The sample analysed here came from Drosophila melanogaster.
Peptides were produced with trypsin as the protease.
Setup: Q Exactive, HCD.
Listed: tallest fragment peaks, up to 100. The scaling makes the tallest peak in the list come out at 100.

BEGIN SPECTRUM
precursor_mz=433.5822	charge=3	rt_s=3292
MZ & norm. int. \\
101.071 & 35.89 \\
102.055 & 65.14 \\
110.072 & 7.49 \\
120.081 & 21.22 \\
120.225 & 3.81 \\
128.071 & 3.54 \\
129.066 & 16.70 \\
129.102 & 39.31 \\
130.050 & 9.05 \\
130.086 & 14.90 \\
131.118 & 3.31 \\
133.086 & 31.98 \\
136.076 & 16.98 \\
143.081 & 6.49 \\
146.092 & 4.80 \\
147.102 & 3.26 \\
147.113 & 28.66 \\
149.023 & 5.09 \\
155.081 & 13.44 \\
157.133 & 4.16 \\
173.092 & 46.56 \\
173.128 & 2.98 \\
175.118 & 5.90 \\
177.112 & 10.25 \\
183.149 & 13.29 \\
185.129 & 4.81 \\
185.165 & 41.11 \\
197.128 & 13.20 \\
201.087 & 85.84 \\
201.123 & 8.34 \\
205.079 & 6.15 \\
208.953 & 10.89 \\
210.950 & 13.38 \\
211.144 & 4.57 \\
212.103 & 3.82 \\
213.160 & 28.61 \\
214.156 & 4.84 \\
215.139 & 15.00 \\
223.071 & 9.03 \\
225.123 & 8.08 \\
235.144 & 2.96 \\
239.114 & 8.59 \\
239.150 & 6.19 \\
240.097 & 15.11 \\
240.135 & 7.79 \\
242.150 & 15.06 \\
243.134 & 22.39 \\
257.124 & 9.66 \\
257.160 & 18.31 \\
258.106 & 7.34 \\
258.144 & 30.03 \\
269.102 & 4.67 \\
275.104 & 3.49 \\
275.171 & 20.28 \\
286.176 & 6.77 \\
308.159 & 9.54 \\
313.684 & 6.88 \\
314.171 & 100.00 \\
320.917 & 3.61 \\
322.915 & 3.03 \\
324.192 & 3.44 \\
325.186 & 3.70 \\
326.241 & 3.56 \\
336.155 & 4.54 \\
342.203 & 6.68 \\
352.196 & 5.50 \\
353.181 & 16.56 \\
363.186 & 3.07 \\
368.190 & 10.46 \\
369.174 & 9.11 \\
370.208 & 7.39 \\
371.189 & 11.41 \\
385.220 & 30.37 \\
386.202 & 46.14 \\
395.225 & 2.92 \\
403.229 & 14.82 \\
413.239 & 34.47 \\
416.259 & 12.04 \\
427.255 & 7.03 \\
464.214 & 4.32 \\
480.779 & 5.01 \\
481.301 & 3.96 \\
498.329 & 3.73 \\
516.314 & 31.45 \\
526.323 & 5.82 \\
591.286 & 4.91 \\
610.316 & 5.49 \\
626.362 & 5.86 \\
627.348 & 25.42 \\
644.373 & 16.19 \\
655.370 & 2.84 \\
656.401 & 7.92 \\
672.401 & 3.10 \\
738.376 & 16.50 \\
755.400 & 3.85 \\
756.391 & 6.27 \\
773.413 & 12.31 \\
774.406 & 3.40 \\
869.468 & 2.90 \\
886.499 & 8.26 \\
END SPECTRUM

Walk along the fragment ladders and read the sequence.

The precursor ion at m/z 433.5822 carries charge 3+, so its neutral mass is 1297.725 Da.

y series, C-terminal residue first, counted from water plus a proton (19.018):
y1 147.113: +128.095 = K
y2 275.171: +128.058 = Q
y3 403.229: +128.058 = Q
y4 516.314: +113.085 = L/I
y5 644.373: +128.059 = Q
y6 773.413: +129.040 = E
y7 886.499: +113.086 = L/I
Spacing between the final y ion and MH+: 412.23 = an unread stretch

b series, N-terminal residue first, counted from a proton (1.007):
b2 201.087: +200.080 = a gap consistent with A + E, or C + P
b3 314.171: +113.084 = L/I
b4 413.239: +99.068 = V
b5 526.323: +113.084 = L/I
b6 655.370: +129.047 = E

These singly charged ions give only part of the sequence: {200.080}LVLEQLQQK. Each L may be isoleucine.

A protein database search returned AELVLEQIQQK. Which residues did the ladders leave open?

200.080 = AE (calculated 200.080)
The peptide's calculated mass is 1297.724 Da.

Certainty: high
Annotation:
mz,ion
101.071,imm Q
102.055,imm E
129.102,y1-H2O
130.086,y1-NH3
147.113,y1
173.092,a2
201.087,b2
257.160,y2-H2O
258.144,y2-NH3
275.171,y2
286.176,a3
314.171,b3
324.192,internal-ELV-H2O
326.241,internal-LVL
342.203,internal-ELV
353.181,internal-LEQ-H2O
370.208,internal-QIQ
371.189,internal-LEQ
385.220,y3-H2O
386.202,y3-NH3
395.225,b4-H2O
403.229,y3
413.239,b4
498.329,a5
516.314,y4
526.323,b5
627.348,y5-NH3
644.373,y5
655.370,b6
755.400,y6-H2O
756.391,y6-NH3
773.413,y6
869.468,y7-NH3
886.499,y7